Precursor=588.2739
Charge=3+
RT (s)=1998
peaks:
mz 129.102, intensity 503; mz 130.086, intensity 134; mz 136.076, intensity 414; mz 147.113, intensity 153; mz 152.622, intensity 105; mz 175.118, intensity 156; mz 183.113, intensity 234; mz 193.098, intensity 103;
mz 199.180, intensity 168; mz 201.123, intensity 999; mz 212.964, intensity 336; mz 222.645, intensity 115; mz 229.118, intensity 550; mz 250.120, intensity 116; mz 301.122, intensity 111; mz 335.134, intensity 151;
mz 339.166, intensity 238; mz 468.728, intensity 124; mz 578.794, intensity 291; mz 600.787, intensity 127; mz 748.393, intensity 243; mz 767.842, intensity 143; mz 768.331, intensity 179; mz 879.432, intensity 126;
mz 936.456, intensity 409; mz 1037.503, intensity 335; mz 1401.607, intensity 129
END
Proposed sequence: VEGYNYTGMGNSTNKK
Confidence: fairly high
Formula: C74H115N21O27S
Theoretical neutral mass: 1761.7992 Da
Error: +0.4 ppm
Intensity explained: 66%
Bond coverage: 7 of 15
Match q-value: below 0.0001
Source protein: ATP-dependent RNA helicase A (DHX9, Q28141)
Precursor neutral mass: 1761.800 Da
Labelled peaks: 147.113 = y1, 748.393 = y7, 879.432 = y8, 936.456 = y9, 468.728 = y9^2+, 1037.503 = y10, 600.787 = y11^2+, 767.842 = y14^2+, 229.118 = b2, 129.102 = y1-H2O, 130.086 = y1-NH3, 201.123 = a2, 335.134 = int(GYN), 136.076 = immonium Y

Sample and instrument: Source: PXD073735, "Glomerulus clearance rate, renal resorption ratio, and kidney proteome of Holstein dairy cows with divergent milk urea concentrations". Sample source (organism): Bos taurus. Sample details: strain: German Holstein; material: kidney cortex and medulla; medium: total mixed ration, 15% crude protein. The protease used was trypsin. Instrument | Q Exactive HF.